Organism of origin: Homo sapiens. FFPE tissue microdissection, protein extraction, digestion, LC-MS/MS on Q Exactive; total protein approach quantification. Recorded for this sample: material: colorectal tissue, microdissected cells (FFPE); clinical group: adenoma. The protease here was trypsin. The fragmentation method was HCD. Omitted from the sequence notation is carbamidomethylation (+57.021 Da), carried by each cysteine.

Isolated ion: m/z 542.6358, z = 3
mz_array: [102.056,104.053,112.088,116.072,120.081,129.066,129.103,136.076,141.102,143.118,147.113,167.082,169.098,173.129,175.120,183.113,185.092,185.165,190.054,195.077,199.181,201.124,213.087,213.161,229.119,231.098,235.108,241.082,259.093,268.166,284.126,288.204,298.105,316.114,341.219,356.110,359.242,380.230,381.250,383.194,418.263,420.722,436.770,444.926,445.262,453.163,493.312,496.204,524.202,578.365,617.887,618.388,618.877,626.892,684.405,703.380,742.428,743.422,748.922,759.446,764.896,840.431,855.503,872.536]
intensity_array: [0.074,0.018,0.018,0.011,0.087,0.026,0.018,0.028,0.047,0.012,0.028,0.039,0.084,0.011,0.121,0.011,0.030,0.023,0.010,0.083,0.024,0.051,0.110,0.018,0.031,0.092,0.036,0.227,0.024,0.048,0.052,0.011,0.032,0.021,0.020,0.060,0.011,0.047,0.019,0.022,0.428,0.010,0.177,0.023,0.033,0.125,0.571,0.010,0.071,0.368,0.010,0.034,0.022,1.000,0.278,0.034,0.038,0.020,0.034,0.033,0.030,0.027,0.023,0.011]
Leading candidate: EEDPAVLISEVLRR
Probability correct: 99%
PTMs: none; Formula: C70H120N20O24; Bond coverage: 8 of 13; Protein: Mitochondrial fission regulator 1-like (MTFR1L, Q9H019); Position in protein: 265-278; Order not shown by the fragments: A5-V6, S9-R13
What each peak is: 102.056 [a1]; 112.088 [Imm-R-NH3]; 141.102 [internal PA-CO]; 169.098 [internal PA]; 173.129 [internal IS-CO]; 175.120 [y1]; 183.113 [internal IS-H2O]; 185.092 [internal DP-CO]; 185.165 [internal VL-CO]; 201.124 [internal IS]; 213.087 [internal DP]; 213.161 [internal VL]; 229.119 [internal EV]; 231.098 [a2]; 241.082 [b2-H2O]; 259.093 [b2]; 268.166 [internal PAV]; 284.126 [internal DPA]; 356.110 [b3-H2O]; 380.230 [y6++]; 381.250 [internal PAVL]; 383.194 [internal DPAV]; 418.263 [y11+++]; 436.770 [y7++]; 453.163 [b4-H2O]; 493.312 [y8++]; 524.202 [b5-H2O]; 578.365 [y10++]; 617.887 [y11-H2O++]; 626.892 [y11++]; 684.405 [y12++]; 742.428 [y6-NH3]; 748.922 [y13++]; 759.446 [y6]; 855.503 [y7-NH3]; 872.536 [y7]